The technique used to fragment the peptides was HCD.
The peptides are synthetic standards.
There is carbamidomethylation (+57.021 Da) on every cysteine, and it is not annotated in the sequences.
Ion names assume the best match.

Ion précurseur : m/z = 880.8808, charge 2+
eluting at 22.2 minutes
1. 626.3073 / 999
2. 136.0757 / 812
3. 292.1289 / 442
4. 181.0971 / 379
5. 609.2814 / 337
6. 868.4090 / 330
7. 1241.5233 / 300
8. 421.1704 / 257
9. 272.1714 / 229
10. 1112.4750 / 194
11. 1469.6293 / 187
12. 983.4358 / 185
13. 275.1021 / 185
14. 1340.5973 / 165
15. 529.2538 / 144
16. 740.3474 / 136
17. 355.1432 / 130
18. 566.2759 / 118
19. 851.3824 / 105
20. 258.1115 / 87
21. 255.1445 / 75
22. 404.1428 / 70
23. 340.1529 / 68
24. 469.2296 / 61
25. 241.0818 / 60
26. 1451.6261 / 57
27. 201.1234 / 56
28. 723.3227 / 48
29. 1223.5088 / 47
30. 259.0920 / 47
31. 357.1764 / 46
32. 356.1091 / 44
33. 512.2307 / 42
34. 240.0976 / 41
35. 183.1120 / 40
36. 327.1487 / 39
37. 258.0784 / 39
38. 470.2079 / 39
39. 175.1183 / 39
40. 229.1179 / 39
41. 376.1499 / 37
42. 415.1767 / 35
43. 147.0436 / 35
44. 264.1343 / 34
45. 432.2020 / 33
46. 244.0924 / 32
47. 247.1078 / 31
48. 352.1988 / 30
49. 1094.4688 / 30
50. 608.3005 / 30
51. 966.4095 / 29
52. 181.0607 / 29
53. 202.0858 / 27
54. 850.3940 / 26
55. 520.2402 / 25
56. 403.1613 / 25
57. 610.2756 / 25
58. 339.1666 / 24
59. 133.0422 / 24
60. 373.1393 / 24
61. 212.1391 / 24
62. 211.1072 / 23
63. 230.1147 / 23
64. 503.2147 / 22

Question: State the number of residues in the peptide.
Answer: Its length is 14 residues.

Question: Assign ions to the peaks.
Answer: 175.1183 y1 +R; 272.1714 y2 +P; 432.2020 y3 +C; 529.2538 y4 +P; 626.3073 y5 +P; 740.3474 y6 +N; 868.4090 y7 +Q; 983.4358 y8 +D; 1112.4750 y9 +E; 1241.5233 y10 +E; 1340.5973 y11 +V; 1469.6293 y12 +E; 292.1289 b2 +YQ; 421.1704 b3 +E; 520.2402 b4 +V; 255.1445 y2-NH3; 415.1767 y3-NH3; 512.2307 y4-NH3; 609.2814 y5-NH3; 723.3227 y6-NH3; 851.3824 y7-NH3; 966.4095 y8-NH3; 1094.4688 y9-H2O; 1223.5088 y10-H2O; 1451.6261 y12-H2O; 275.1021 b2-NH3; 403.1613 b3-H2O; 404.1428 b3-NH3; 503.2147 b4-NH3; 264.1343 a2; 201.1234 internal EV-CO; 211.1072 internal EV-H2O; 229.1179 internal EV; 241.0818 internal EE-H2O; 244.0924 internal DQ; 259.0920 internal EE; 339.1666 internal QEV-H2O; 355.1432 internal PPC; 357.1764 internal QEV; 133.0422 imm C(cam); 136.0757 imm Y

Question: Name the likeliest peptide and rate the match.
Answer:
* YQEVEEDQNPPCPR	99%